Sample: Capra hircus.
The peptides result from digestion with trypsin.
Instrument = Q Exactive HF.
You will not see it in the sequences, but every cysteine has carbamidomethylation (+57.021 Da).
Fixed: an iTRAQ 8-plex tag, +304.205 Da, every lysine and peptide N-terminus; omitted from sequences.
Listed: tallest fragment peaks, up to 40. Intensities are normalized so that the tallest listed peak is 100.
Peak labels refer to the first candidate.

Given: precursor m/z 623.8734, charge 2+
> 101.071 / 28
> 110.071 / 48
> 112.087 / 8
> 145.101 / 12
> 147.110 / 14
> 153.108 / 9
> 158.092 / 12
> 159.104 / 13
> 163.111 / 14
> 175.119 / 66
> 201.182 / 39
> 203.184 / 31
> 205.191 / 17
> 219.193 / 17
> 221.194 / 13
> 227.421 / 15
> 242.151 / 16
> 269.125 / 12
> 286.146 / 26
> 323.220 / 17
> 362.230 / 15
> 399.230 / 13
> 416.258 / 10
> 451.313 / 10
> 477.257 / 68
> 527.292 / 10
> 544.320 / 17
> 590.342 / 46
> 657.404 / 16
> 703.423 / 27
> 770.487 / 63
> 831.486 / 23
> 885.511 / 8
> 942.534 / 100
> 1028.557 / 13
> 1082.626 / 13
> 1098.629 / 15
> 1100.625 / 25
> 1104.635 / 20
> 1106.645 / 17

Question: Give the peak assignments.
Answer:
m/z 175.119: y1 +R
m/z 416.258: y3 +LQ
m/z 544.320: y4 +Q
m/z 657.404: y5 +I
m/z 770.487: y6 +I
m/z 885.511: y7 +D
m/z 362.230: b1 +G
m/z 477.257: b2 +D
m/z 590.342: b3 +I
m/z 703.423: b4 +I
m/z 831.486: b5 +Q
m/z 158.092: y1-17
m/z 286.146: y2-17
m/z 399.230: y3-17
m/z 527.292: y4-17
m/z 242.151: int(IQ)
m/z 101.071: imm Q
m/z 112.087: imm R-17

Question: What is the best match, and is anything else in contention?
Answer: GDIIQLQR [99%]